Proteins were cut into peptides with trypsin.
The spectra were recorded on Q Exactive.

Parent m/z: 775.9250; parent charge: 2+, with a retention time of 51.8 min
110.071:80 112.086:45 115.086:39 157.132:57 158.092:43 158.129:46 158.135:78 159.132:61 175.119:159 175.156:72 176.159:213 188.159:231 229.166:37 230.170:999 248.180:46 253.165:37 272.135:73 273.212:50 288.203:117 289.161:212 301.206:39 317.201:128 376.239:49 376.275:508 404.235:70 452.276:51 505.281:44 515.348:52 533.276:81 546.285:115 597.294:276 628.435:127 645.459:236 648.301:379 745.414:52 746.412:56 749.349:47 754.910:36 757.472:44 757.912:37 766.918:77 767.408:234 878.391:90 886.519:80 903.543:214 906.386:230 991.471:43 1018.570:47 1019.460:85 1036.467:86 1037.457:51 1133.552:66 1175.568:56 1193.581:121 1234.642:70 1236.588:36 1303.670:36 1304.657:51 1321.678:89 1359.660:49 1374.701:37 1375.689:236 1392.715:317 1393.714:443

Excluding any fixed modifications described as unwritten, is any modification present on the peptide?
Yes. What should be reported: a TMT 6/10/11-plex tag on the N-terminus and a TMT 6/10/11-plex tag on K9.

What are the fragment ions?
immonium R-NH3 112.086 | whole tag 230.170 | b1 317.201 | a2 376.239 | y1 376.275 | b2 404.235 | y5²⁺ 452.276 | a3 505.281 | y2-NH3 515.348 | b3 533.276 | y3-NH3 628.435 | y3 645.459 | b4 648.301 | y4-NH3 757.472 | p-H2O²⁺ 766.918 | p-NH3²⁺ 767.408 | a6 878.391 | y5-NH3 886.519 | y5 903.543 | b6 906.386 | y6 1018.570 | b8 1175.568 | y8 1234.642

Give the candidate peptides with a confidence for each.
(+229.16)-SSEDEELRK(+229.16)
P(correct): 99%

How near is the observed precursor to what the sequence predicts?
The expected m/z is 775.9249, making the error +0.1 ppm.

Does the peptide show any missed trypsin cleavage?
1, located after R8.

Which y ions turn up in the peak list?
y1, y3, y5, y6 and y8.

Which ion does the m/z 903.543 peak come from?
m/z: 903.543 | Ion: y5 | Description: the last 5 residues (EELRK), charge 1+